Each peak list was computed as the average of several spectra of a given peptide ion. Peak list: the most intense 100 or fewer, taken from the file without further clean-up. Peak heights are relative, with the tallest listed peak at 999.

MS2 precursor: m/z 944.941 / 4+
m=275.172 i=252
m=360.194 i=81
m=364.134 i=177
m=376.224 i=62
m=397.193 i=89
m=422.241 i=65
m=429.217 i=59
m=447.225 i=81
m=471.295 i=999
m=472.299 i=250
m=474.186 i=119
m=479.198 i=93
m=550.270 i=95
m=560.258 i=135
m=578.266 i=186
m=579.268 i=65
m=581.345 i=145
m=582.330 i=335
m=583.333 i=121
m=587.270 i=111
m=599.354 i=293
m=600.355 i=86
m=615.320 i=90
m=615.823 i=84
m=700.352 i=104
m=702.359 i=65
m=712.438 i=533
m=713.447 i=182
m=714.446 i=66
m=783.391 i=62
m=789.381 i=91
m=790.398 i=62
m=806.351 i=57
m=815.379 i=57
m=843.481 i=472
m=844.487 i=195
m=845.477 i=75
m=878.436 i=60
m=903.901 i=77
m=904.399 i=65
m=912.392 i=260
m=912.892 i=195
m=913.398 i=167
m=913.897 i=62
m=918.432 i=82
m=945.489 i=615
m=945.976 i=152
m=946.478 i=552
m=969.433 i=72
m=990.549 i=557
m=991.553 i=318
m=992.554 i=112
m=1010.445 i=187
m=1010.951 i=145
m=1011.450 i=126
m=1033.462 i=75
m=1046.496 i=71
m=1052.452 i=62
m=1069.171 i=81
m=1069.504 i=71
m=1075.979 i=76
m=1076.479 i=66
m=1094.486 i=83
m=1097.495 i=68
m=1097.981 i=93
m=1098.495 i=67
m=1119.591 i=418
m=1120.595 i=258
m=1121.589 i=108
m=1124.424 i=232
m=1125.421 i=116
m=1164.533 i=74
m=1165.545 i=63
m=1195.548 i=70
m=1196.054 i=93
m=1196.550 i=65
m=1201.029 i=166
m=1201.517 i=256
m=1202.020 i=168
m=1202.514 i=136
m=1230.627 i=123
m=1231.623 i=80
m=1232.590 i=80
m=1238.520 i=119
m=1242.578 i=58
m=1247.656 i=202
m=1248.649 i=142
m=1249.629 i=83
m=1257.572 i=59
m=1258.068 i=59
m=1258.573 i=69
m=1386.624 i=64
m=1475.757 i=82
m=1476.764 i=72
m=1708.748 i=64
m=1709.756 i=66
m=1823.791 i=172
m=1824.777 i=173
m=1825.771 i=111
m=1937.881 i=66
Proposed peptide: YSMPVPMM[Oxidation]NIIN[Deamidated]GGEHADNNVDIQEFMIQPVGAK
Estimated confidence: weak, 55%
Lower-ranked matches: YSMPVPMM[Oxidation]NIINGGEHADN[Deamidated]NVDIQEFMIQPVGAK [very weak, 15%]; YSMPVPMM[Oxidation]NIINGGEHADNN[Deamidated]VDIQEFMIQPVGAK [very weak, 15%]
Taxon: Escherichia coli
Annotated peaks for the leading candidate: 275.17 [y3], 364.13 [b3-H2O], 422.24 [y8++], 471.30 [y5], 472.30 [y5 isotope], 479.20 [b4], 550.27 [a5], 560.26 [b5-H2O], 578.27 [b5], 579.27 [b5 isotope], 582.33 [y6-NH3], 583.33 [y6-NH3 isotope], 599.35 [y6], 600.36 [y6 isotope], 615.32 [y11-H2O++], 615.82 [y11-H2O++ isotope], 712.44 [y7], 713.45 [y7 isotope], 714.45 [y7 2nd isotope], 843.48 [y8], 844.49 [y8 isotope], 845.48 [y8 2nd isotope], 990.55 [y9], 991.55 [y9 isotope], 992.55 [y9 2nd isotope], 1119.59 [y10], 1120.60 [y10 isotope], 1121.59 [y10 2nd isotope], 1230.63 [y11-NH3], 1231.62 [y11-NH3 isotope], 1242.58 [y23++], 1247.66 [y11], 1248.65 [y11 isotope], 1475.76 [y13], 1476.76 [y13 isotope]

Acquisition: The material is from Escherichia coli. Spectra were acquired by HCD fragmentation.